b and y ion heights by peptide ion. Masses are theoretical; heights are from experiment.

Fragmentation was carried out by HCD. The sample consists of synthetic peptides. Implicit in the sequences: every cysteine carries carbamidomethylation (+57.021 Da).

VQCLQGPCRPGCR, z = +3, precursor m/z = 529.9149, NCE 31
680.805:100 "y11++"
600.790:19 "y10++"
480.219:18 "y8++"
544.248:14 "y9++"
744.834:14 "y12++"
228.134:12 "b2"
388.165:3 "b3"
451.708:3 "y7++"
489.224:3 "y4"
175.119:2 "y1"

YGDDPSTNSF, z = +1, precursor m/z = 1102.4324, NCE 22
652.294:100 "y6"
937.353:35 "b9"
736.278:29 "b7"
850.321:27 "b8"
635.231:19 "b6"
767.321:11 "y7"
548.199:5 "b5"
451.146:4 "b4"
882.348:3 "y8"
939.369:3 "y9"
468.209:1 "y4"

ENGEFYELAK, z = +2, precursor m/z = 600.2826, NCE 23
770.408:100 "y6"
623.340:71 "y5"
956.472:46 "y8"
460.277:34 "y4"
218.150:18 "y2"
331.234:18 "y3"
147.113:17 "y1"
899.451:13 "y7"
244.093:10 "b2"
301.114:4 "b3"
535.761:4 "y9++"
430.157:3 "b4"
1070.515:2 "y9"
385.708:1 "y6++"
478.740:1 "y8++"

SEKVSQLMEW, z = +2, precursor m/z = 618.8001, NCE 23
205.097:100 "y1"
1032.503:96 "b9"
903.460:71 "b8"
772.420:48 "b7"
334.140:47 "y2"
516.755:24 "b9++"
465.180:23 "y3"
659.336:23 "b6"
444.245:20 "b4"
578.264:14 "y4"
1020.518:13 "y8"
217.082:12 "b2"
531.277:12 "b5"
452.234:10 "b8++"
345.177:9 "b3"
386.714:8 "b7++"
706.323:7 "y5"
793.355:6 "y6"
892.423:5 "y7"
575.284:1 "y9++"

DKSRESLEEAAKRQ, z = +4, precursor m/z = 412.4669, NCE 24
468.579:100 "y12+++"
408.714:40 "b7++"
287.177:23 "y5++"
537.757:17 "b9++"
473.235:14 "b8++"
351.698:12 "y6++"
511.278:12 "y13+++"
516.278:9 "y9++"
431.272:7 "y3"
502.310:7 "y4"
573.275:5 "b10++"
251.658:4 "y4++"
416.220:4 "y7++"
500.930:4 "b13+++"
244.129:3 "b2"
472.762:3 "y8++"
147.076:2 "y1"
439.569:2 "y11+++"
580.799:2 "y10++"
216.140:1 "y3++"
303.178:1 "y2"
308.656:1 "b5++"
702.365:1 "y12++"

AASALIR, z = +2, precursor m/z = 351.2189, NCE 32
559.356:100 "y5"
401.287:38 "y3"
175.119:31 "y1"
472.324:28 "y4"
143.081:26 "b2"
630.393:18 "y6"
288.203:17 "y2"
230.114:5 "b3"

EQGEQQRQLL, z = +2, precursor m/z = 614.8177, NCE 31
971.527:100 "y8"
785.463:35 "y6"
657.404:28 "y5"
529.346:19 "y4"
245.186:10 "y2"
258.108:10 "b2"
132.102:9 "y1"
914.505:9 "y7"
315.130:7 "b3"
492.728:7 "b8++"
856.391:6 "b7"

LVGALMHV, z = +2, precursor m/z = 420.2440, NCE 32
255.145:100 "y2"
627.328:63 "y6"
386.186:25 "y3"
213.160:18 "b2"
726.397:13 "y7"
499.270:9 "y4"
118.086:4 "y1"
270.181:4 "b3"
570.307:4 "y5"
341.218:2 "b4"

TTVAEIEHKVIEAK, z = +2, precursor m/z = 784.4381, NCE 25
683.390:100 "y12++"
218.150:85 "y2"
1350.726:77 "b12"
711.385:75 "b13++"
633.856:74 "y11++"
824.499:55 "y7"
953.541:53 "y8"
1066.625:50 "y9"
1195.668:48 "y10"
1266.705:48 "y11"
1108.600:44 "b10"
347.193:41 "y3"
1221.684:41 "b11"
675.867:33 "b12++"
203.103:28 "b2"
502.251:28 "b5"
460.277:27 "y4"
559.345:25 "y5"
147.113:24 "y1"
373.208:24 "b4"
598.338:23 "y10++"
302.171:22 "b3"
1009.531:21 "b9"
1365.774:21 "y12"
744.377:20 "b7"
687.440:18 "y6"
881.436:16 "b8"
615.335:13 "b6"
733.914:13 "y13++"

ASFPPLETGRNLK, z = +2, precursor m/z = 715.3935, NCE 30
562.825:100 "y10++"
1027.589:20 "y9"
1124.642:13 "y10"
636.359:10 "y11++"
514.298:8 "y9++"
688.410:3 "y6"
817.453:3 "y7"
147.113:2 "y1"
403.198:1 "b4"
679.875:1 "y12++"
930.537:1 "y8"

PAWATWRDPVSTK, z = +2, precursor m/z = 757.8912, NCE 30
531.314:100 "y5"
984.469:96 "b8"
335.193:46 "y3"
673.846:32 "y11++"
169.097:25 "b2"
248.160:24 "y2"
1089.569:24 "y9"
1160.606:24 "y10"
147.113:22 "y1"
1180.590:22 "b10"
355.176:20 "b3"
709.365:19 "y12++"
426.214:16 "b4"
988.521:15 "y8"
1346.685:12 "y11"
1267.622:10 "b11"
590.799:8 "b10++"
646.341:7 "y6"
802.442:7 "y7"
869.442:7 "b7"
1368.670:5 "b12"
434.261:3 "y4"
527.261:3 "b5"
541.264:3 "b9++"
634.315:3 "b11++"
1417.722:3 "y12"
492.738:2 "b8++"
1081.521:2 "b9"

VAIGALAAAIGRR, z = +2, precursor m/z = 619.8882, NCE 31
175.119:100 "y1"
534.835:67 "y11++"
171.113:45 "b2"
714.437:37 "y7"
570.354:34 "y12++"
412.255:32 "b5"
1064.657:30 "b12"
955.580:29 "y10"
478.293:26 "y10++"
643.400:26 "y6"
827.521:17 "y8"
341.218:13 "b4"
388.242:13 "y3"
449.783:13 "y9++"
525.340:13 "b6"
572.363:13 "y5"
284.197:12 "b3"
414.264:12 "y8++"
667.414:10 "b8"
898.558:8 "y9"
357.722:5 "y7++"
738.451:5 "b9"